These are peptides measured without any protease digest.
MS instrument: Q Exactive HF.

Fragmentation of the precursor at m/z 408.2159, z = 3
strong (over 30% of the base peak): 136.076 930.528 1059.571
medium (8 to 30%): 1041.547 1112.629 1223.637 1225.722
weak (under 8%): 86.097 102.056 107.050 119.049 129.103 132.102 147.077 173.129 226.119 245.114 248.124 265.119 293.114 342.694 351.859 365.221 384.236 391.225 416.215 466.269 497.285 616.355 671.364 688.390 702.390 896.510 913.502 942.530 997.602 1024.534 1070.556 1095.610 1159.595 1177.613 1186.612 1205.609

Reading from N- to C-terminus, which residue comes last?
Y (tyrosine).

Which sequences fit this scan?
1) YENKPRRPY	very strong, 98%

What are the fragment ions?
imm E 102.056, imm Y 136.076, a2 265.119, b2 293.114, y5-NH3 671.364, y5 688.390, y7-NH3 913.502, y7 930.528, b8-NH3 1024.534, y8 1059.571